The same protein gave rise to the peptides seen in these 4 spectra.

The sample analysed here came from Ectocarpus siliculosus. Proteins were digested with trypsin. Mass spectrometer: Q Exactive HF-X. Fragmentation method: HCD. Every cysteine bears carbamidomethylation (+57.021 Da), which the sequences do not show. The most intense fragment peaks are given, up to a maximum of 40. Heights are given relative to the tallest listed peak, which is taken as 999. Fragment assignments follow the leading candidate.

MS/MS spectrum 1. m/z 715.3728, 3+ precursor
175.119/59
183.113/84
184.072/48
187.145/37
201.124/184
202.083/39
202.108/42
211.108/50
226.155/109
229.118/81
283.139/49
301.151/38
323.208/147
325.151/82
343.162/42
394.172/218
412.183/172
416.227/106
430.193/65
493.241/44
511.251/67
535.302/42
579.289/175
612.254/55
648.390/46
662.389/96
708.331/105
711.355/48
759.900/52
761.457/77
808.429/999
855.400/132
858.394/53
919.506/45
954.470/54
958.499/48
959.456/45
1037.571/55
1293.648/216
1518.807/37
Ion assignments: y1 +R (175.12), y4 +GPS (416.23), y5 +Y (579.29), y6 +E (708.33), y7 +F (855.40), y8 +V (954.47), y11 +PLE (1293.65), y13 +PK (1518.81), y13^2+ (759.90), y14^2+ +P (808.43), y17^2+ +NSV (958.50), b2 +EV (229.12), b3 +N (343.16), b4 +S (430.19), b2-H2O (211.11), b3-H2O (325.15), b4-H2O (412.18), b5-H2O (511.25), a2 (201.12), int NS-H2O (184.07), int NS (202.08), int PK (226.16), int VNS-H2O (283.14), int VNS (301.15), int PPK (323.21), int PPKPLE (662.39)
First choice: EVNSVPPKPLEVFEYGPSR
Estimated probability: 99%

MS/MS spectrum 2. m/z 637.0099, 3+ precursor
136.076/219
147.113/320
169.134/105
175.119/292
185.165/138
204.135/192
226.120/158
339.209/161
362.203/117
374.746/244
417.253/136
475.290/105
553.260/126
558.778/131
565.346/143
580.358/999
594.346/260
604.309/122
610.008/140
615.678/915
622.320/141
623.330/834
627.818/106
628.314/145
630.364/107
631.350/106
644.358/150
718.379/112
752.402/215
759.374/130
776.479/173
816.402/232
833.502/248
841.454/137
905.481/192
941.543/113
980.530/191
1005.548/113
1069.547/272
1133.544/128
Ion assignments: y1 +K (147.11), y2 +G (204.14), y4 +GT (362.20), y5 +L (475.29), y6 +M(ox) (622.32), y7 +H (759.37), y8 +G (816.40), y11 +GM(ox)L (1133.54), b5 (580.36), b6^2+ +P (339.21), b7 +V (776.48), b8 +G (833.50), b8^2+ (417.25), b9 +M(ox) (980.53), b12^2+ +LGH (644.36), y6-H2O (604.31), y8-CH4SO (752.40), y11-CH4SO (1069.55), a2 (185.17), parent-CH4SO^3+ (615.68)
First choice: IVRPNPVGM(ox)LGHM(ox)LGTGK
Estimated probability: 99%

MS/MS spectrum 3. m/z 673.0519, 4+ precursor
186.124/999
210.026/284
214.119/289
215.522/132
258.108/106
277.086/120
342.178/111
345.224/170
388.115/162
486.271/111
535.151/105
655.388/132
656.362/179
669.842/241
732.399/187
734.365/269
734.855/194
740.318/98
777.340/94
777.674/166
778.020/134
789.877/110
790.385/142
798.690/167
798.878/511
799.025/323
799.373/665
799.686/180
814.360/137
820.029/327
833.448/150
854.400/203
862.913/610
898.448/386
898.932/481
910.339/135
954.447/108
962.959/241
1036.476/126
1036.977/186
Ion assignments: y7 (732.40), y8 +T (833.45), y12^2+ (669.84), y13^2+ +E (734.37), y14^2+ +E (798.88), y15^2+ +Q (862.91), y17^2+ +EA (962.96), y18^2+ +M(ox) (1036.48), y19^3+ +M(ox) (740.32), b2 +NV (214.12), b3 +Q (342.18), y14-H2O^2+ (789.88), y15-NH3^2+ (854.40), y17-NH3^2+ (954.45), a2 (186.12), int QE (258.11), int EM(ox) (277.09), y14-H2O^2+ isotope (790.39), y14^2+ isotope (799.37), y18^2+ isotope (1036.98)
First choice: NVQEM(ox)M(ox)EAQEEGREYTGTSRPSK
Estimated probability: 99%

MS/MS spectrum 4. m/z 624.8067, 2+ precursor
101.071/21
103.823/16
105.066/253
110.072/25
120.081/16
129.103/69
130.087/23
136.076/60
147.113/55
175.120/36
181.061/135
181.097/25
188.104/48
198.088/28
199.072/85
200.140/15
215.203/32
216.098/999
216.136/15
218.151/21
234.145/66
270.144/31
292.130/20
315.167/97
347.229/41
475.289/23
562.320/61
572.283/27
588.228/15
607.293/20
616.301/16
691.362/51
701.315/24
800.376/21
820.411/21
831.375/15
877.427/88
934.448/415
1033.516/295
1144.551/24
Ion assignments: y1 +K (147.11), y2 +S (234.15), y3 +L (347.23), y4 +Q (475.29), y5 +S (562.32), y6 +E (691.36), y7 +E (820.41), y8 +G (877.43), y9 +G (934.45), y10 +V (1033.52), b2 +SQ (216.10), b3 +V (315.17), y1-H2O (129.10), y1-NH3 (130.09), y2-H2O (216.14), y11-NH3 (1144.55), y11-H2O^2+ (572.28), b2-H2O (198.09), b2-NH3 (199.07), a2 (188.10), parent-NH3^2+ (616.30), imm Q (101.07)
First choice: SQVGGEESQLSK
Estimated probability: 99%

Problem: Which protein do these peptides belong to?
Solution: Uncharacterized protein (Esi_0143_0009, D7FKB3).

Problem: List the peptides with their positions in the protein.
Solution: SQVGGEESQLSK (74-85), EVNSVPPKPLEVFEYGPSR (86-104), IVRPNPVGMLGHMLGTGK (152-169), NVQEMMEAQEEGREYTGTSRPSK (209-231).

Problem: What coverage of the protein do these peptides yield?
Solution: Residues covered: 72; residues in the protein: 317; coverage: 23%.